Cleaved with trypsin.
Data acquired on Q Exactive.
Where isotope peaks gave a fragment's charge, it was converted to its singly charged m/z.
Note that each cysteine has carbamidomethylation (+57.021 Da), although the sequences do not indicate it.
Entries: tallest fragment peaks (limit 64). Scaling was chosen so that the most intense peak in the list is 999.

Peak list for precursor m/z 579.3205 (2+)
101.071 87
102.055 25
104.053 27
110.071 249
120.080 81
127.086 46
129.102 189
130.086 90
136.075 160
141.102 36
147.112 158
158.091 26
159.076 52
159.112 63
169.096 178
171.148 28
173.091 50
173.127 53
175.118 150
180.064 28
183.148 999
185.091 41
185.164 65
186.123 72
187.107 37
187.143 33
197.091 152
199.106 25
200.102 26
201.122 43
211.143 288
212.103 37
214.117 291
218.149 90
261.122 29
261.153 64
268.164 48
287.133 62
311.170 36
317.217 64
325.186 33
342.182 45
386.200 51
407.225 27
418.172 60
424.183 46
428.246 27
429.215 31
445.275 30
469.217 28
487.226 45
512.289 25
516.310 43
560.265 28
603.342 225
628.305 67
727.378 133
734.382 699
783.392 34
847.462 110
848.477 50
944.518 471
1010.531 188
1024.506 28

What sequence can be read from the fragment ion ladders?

The neutral mass of the precursor (m/z 579.3205, 2+) is 1156.626 Da.

From a start of water plus a proton (19.018), the y ions read from the C-terminal end:
y1 147.112: +128.094 = K
y2 218.149: +71.037 = A
y3 317.217: +99.068 = V
y4 445.275: +128.058 = Q
y5 516.310: +71.035 = A
y6 603.342: +87.032 = S
y7 734.382: +131.040 = M
y8 847.462: +113.080 = L/I
y9 944.518: +97.056 = P
End of the y ladder to MH+: 213.12 = possibly G + R, or N + V

b series, read from the N-terminus, beginning at a proton (1.007):
b2 214.117: +213.110 = possibly G + R, or N + V
b3 311.170: +97.053 = P

Partial sequence: [gap 213.110]PLMSAQVAK. L = Leu or Ile.

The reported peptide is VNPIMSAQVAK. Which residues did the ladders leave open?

213.110 = VN (calculated 213.111)
Calculated mass 1156.627 Da; observed 1156.626 Da.

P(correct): 99%
Identified fragments: immonium Q at 101.071; immonium M at 104.053; y1-18 at 129.102; y1-17 at 130.086; y1 at 147.112; a2 at 186.123; b2-17 at 197.091; y2-17 at 201.122; b2 at 214.117; y2 at 218.149; int SAQ at 287.133; b3 at 311.170; y3 at 317.217; int NPI at 325.186; int PIM at 342.182; int SAQV at 386.200; b4-17 at 407.225; int MSAQ at 418.172; y4-17 at 428.246; int PIMS at 429.215; y4 at 445.275; y5 at 516.310; y6 at 603.342; int PIMSAQ at 628.305; y7 at 734.382; y8 at 847.462; y9 at 944.518